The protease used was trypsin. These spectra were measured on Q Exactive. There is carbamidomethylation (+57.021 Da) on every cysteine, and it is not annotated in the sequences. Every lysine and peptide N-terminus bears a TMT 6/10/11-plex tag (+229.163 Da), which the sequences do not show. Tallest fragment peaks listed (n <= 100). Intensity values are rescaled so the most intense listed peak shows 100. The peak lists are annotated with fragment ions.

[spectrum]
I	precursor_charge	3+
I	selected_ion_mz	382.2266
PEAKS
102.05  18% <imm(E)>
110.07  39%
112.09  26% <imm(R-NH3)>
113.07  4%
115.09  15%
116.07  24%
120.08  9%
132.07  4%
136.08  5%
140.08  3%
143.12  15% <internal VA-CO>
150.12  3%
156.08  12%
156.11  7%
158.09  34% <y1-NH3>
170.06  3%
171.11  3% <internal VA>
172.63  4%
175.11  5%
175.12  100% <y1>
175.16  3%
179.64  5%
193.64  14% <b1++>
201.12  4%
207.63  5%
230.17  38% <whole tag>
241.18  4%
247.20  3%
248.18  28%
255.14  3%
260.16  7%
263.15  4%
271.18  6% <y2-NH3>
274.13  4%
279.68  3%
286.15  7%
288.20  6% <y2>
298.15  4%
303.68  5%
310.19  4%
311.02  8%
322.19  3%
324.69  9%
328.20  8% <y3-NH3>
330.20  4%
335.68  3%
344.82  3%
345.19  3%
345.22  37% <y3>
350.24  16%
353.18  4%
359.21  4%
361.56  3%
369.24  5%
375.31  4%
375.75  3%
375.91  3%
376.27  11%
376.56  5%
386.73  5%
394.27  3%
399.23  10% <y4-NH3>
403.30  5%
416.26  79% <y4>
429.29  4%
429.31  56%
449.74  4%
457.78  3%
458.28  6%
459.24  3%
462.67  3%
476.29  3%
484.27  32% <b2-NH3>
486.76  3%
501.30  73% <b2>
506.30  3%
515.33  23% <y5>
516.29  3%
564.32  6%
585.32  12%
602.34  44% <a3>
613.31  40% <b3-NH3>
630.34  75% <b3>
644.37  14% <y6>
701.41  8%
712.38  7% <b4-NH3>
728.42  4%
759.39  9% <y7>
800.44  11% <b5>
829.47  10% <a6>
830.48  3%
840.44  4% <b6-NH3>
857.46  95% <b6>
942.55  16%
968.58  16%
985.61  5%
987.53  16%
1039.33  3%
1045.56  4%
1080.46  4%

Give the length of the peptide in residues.
8 residues long.

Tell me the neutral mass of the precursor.
1143.658 Da = 3 × (m/z − 1.00728).

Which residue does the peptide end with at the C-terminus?
Residue: arginine (R).

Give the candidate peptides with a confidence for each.
1. RDEVAGIR [very high, 99%]

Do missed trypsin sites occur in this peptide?
Yes, 1; the enzyme did not cut after R1.

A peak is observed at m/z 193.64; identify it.
m/z 193.64 is identified as b1++, representing the first residue (R), charge 2+.